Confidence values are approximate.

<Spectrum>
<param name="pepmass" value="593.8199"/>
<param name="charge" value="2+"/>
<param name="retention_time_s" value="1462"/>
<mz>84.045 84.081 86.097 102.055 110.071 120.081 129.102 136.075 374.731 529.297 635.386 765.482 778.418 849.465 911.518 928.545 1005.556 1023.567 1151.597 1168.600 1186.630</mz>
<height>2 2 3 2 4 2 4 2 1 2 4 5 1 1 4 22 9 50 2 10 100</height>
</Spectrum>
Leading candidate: EEHRLIARY
How sure: very high
Molecular formula: C52H83N17O15; Calculated monoisotopic mass: 1185.6255 Da; Error: -0.2 ppm; Share of listed intensity explained: 67%; Bonds covered: 5 of 8; Precursor neutral mass: 1185.625 Da; Order taken from the database: H3-R4, A7-R8
Fragment matches:
m/z 635.386: y5+
m/z 928.545: y7+
m/z 529.297: y8++
m/z 778.418: b6+
m/z 1005.556: b8+
m/z 911.518: y7-NH3+
m/z 102.055: a1+
m/z 1186.630: precursor+
m/z 84.045: imm. E-H2O
m/z 86.097: imm. L/I
m/z 110.071: imm. H
m/z 136.075: imm. Y

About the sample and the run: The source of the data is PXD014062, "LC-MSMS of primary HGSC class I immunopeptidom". Source species: Homo sapiens. Conditions of this sample: material: ovarian tumor tissue; clinical group: high-grade serous ovarian carcinoma; extract: MHC class I immunoprecipitated peptides (W6/32). The peptides went into the measurement without being digested by a protease. Data were collected on Q Exactive HF.